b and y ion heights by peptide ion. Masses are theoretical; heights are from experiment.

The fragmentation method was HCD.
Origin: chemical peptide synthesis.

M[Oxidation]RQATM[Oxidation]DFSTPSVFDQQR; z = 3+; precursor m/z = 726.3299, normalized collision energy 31
m/z 175.119 intensiteit 10 y(1)
m/z 303.178 intensiteit 3 y(2)
m/z 304.144 intensiteit 2 b(2)
m/z 376.165 intensiteit 4 b(6) 2+
m/z 431.236 intensiteit 21 y(3)
m/z 432.202 intensiteit 2 b(3)
m/z 433.678 intensiteit 31 b(7) 2+
m/z 440.220 intensiteit 2 y(7) 2+
m/z 488.746 intensiteit 39 y(8) 2+
m/z 503.239 intensiteit 8 b(4)
m/z 507.213 intensiteit 6 b(8) 2+
m/z 539.270 intensiteit 5 y(9) 2+
m/z 546.263 intensiteit 14 y(4)
m/z 550.729 intensiteit 5 b(9) 2+
m/z 604.287 intensiteit 10 b(5)
m/z 693.331 intensiteit 44 y(5)
m/z 751.323 intensiteit 7 b(6)
m/z 792.400 intensiteit 16 y(6)
m/z 866.349 intensiteit 36 b(7)
m/z 879.432 intensiteit 27 y(7)
m/z 937.423 intensiteit 2 y(16) 2+
m/z 976.485 intensiteit 100 y(8)
m/z 1077.532 intensiteit 23 y(9)
m/z 1100.450 intensiteit 4 b(9)
m/z 1164.564 intensiteit 14 y(10)
m/z 1201.498 intensiteit 14 b(10)
m/z 1311.633 intensiteit 2 y(11)

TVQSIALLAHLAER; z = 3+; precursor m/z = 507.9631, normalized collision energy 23
m/z 175.119 intensiteit 1 y(1)
m/z 188.103 intensiteit 1 y(3) 2+
m/z 201.123 intensiteit 27 b(2)
m/z 304.162 intensiteit 1 y(2)
m/z 313.174 intensiteit 1 y(5) 2+
m/z 329.182 intensiteit 6 b(3)
m/z 348.693 intensiteit 2 y(6) 2+
m/z 375.199 intensiteit 2 y(3)
m/z 405.235 intensiteit 5 y(7) 2+
m/z 416.214 intensiteit 1 b(4)
m/z 461.777 intensiteit 4 y(8) 2+
m/z 488.283 intensiteit 2 y(4)
m/z 497.296 intensiteit 14 y(9) 2+
m/z 517.803 intensiteit 1 b(10) 2+
m/z 529.298 intensiteit 1 b(5)
m/z 553.838 intensiteit 8 y(10) 2+
m/z 597.354 intensiteit 35 y(11) 2+
m/z 600.335 intensiteit 1 b(6)
m/z 625.342 intensiteit 4 y(5)
m/z 661.383 intensiteit 100 y(12) 2+
m/z 696.379 intensiteit 5 y(6)
m/z 710.917 intensiteit 2 y(13) 2+
m/z 713.419 intensiteit 1 b(7)
m/z 809.463 intensiteit 3 y(7)
m/z 922.547 intensiteit 1 y(8)
m/z 993.584 intensiteit 2 y(9)
m/z 1106.668 intensiteit 1 y(10)
m/z 1193.700 intensiteit 1 y(11)

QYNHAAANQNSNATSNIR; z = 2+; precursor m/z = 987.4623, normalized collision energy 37
m/z 175.119 intensiteit 33 y(1)
m/z 292.129 intensiteit 21 b(2)
m/z 406.172 intensiteit 18 b(3)
m/z 489.278 intensiteit 24 y(4)
m/z 614.268 intensiteit 19 b(5)
m/z 976.481 intensiteit 34 y(9)
m/z 1104.539 intensiteit 16 y(10)
m/z 1218.582 intensiteit 50 y(11)
m/z 1289.619 intensiteit 62 y(12)
m/z 1360.656 intensiteit 100 y(13)
m/z 1431.693 intensiteit 83 y(14)

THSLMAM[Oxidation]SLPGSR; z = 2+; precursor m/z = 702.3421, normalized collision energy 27
m/z 175.119 intensiteit 7 y(1)
m/z 239.114 intensiteit 100 b(2)
m/z 326.146 intensiteit 18 b(3)
m/z 416.225 intensiteit 51 y(4)
m/z 439.230 intensiteit 17 b(4)
m/z 570.270 intensiteit 7 b(5)
m/z 616.341 intensiteit 8 y(6)
m/z 641.308 intensiteit 8 b(6)
m/z 651.818 intensiteit 34 y(12) 2+
m/z 763.377 intensiteit 8 y(7)
m/z 834.414 intensiteit 24 y(8)
m/z 965.454 intensiteit 31 y(9)
m/z 988.459 intensiteit 21 b(9)
m/z 1078.538 intensiteit 23 y(10)
m/z 1165.570 intensiteit 83 y(11)